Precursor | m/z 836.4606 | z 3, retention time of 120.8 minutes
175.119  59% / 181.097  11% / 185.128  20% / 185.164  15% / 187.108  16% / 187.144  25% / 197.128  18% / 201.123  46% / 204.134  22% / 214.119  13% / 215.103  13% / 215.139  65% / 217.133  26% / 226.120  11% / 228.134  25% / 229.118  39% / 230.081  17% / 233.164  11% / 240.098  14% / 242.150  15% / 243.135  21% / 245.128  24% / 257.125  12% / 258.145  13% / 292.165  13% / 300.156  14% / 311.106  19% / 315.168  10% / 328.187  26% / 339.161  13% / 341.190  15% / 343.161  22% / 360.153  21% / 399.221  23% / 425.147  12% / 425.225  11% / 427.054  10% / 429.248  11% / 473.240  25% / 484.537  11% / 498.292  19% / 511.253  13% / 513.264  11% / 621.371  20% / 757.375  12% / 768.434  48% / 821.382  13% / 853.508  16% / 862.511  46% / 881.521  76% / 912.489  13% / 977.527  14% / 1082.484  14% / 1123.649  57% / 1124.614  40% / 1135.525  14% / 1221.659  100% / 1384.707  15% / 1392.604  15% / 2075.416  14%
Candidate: (cam)-VRVPTTGIIEYPFDLQSVIFR, 65%
Peak identities: 175.119 (y1) | 300.156 (internal-PTT) | 315.168 (internal-QSV) | 360.153 (internal-PFD) | 399.221 (internal-VPTT) | 473.240 (internal-PFDL) | 621.371 (y5) | 757.375 (y12^2) | 768.434 (b7) | 862.511 (y7) | 881.521 (b8) | 977.527 (y8) | 1123.649 (b10) | 1124.614 (y9) | 1221.659 (y10) | 1384.707 (y11)

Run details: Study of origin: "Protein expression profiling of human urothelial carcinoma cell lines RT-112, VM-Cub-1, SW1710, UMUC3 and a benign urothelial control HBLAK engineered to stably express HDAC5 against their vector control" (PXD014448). The sample was taken from Homo sapiens. Cleaved with trypsin. Setup: Q Exactive, HCD.